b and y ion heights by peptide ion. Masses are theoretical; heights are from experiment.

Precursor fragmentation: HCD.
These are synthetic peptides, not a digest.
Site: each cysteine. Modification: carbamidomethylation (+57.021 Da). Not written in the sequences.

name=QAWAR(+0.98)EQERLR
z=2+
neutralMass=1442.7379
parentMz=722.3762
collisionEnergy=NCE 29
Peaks
175.119 999 y1
200.103 619 b2
288.203 480 y2
386.182 220 b3
415.728 110 y6 2+
444.304 719 y3
457.219 200 b4
614.305 150 b5
622.828 509 y9 2+
658.347 180 y10 2+
830.448 649 y6
1244.649 180 y9
1269.633 460 b10
//

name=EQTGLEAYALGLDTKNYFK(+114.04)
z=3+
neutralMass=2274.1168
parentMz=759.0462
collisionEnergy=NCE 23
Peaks
258.108 210 b2
261.156 350 y1
359.156 40 b3
408.224 170 y2
457.740 10 y6 2+
515.254 30 y7 2+
529.262 30 b5
571.287 30 y3
571.796 30 y8 2+
600.306 120 y9 2+
656.848 100 y10 2+
658.304 20 b6
685.330 40 y4
692.367 140 y11 2+
729.341 20 b7
773.899 220 y12 2+
809.417 440 y13 2+
813.425 40 y5
852.926 20 b16 2+
873.938 999 y14 2+
892.405 30 b8
914.473 60 y6
930.481 220 y15 2+
934.457 30 b17 2+
958.991 589 y16 2+
963.442 50 b9
1007.991 20 b18 2+
1009.515 739 y17 2+
1029.500 170 y7
1133.547 20 b11
1142.584 50 y8
1199.605 190 y9
1312.690 50 y10
1383.727 30 y11
//

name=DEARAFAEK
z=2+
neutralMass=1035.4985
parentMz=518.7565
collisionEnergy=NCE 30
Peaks
147.113 759 y1
245.077 130 b2
276.155 200 y2
316.114 20 b3
345.664 20 b6 2+
347.193 110 y3
381.182 30 b7 2+
396.722 619 y7 2+
461.243 589 y8 2+
472.215 60 b4
494.261 50 y4
543.252 60 b5
565.298 60 y5
690.321 280 b6
721.399 40 y6
761.358 649 b7
792.436 120 y7
890.400 999 b8
//

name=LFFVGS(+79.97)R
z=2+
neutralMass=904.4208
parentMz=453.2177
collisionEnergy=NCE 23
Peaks
175.119 20 y1
261.160 719 b2
323.141 90 y5 2+
396.676 60 y6 2+
399.139 110 y3
408.228 150 b3
498.207 210 y4
507.297 20 b4
645.276 999 y5
792.344 160 y6
//

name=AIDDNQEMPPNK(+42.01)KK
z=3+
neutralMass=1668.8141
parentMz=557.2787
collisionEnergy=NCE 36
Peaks
147.113 60 y1
185.128 110 b2
300.155 20 b3
377.235 150 y6 2+
445.313 40 y3
559.356 30 y4
628.327 30 y10 2+
656.409 200 y5
743.354 30 y12 2+
753.462 999 y6
884.502 180 y7
1013.545 70 y8
//

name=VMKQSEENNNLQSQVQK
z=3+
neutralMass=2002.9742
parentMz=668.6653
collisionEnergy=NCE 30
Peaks
147.113 250 y1
231.116 180 b2
275.171 240 y2
374.240 230 y3
415.740 30 y7 2+
473.719 30 b8 2+
530.740 50 b9 2+
587.761 150 b10 2+
589.330 869 y5
644.304 80 b11 2+
717.389 999 y6
830.473 350 y7
887.440 200 y15 2+
944.516 120 y8
946.430 100 b8
952.960 50 y16 2+
1058.559 90 y9
1060.473 90 b9
1174.516 80 b10
1287.600 20 b11
//

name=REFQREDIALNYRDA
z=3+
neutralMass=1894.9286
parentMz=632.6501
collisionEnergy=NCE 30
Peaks
481.228 999 b7 2+
573.289 83 b9 2+
629.831 83 b10 2+
686.852 166 b11 2+
822.410 166 y7
935.495 250 y8
//

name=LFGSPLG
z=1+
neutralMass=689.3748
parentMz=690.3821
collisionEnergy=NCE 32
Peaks
189.123 70 y2
261.160 160 b2
286.176 999 y3
318.181 80 b3
373.208 60 y4
405.213 50 b4
502.266 50 b5
577.298 40 y6
//

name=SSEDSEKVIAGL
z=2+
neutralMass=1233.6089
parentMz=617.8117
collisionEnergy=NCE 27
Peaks
132.102 519 y1
175.071 270 b2
189.123 999 y2
260.160 470 y3
304.114 60 b3
373.245 110 y4
419.141 140 b4
431.693 30 b8 2+
472.313 30 y5
488.235 40 b9 2+
506.173 60 b5
523.754 40 b10 2+
530.780 30 y10 2+
552.264 50 b11 2+
600.408 160 y6
635.216 120 b6
729.451 160 y7
763.310 120 b7
816.483 280 y8
862.379 569 b8
931.509 460 y9
975.463 909 b9
1046.500 699 b10
1060.552 250 y10
1103.521 310 b11
//

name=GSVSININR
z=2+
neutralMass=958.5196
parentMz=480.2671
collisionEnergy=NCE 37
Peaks
145.061 50 b2
175.119 200 y1
244.129 20 b3
289.162 80 y2
331.161 40 b4
402.246 90 y3
516.289 500 y4
629.373 340 y5
716.405 999 y6
815.473 80 y7
//

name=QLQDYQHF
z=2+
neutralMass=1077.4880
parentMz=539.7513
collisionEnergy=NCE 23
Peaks
242.150 320 b2
303.145 220 y2
419.180 400 y6 2+
431.204 150 y3
457.212 140 b7 2+
594.267 320 y4
709.294 999 y5
837.353 669 y6
//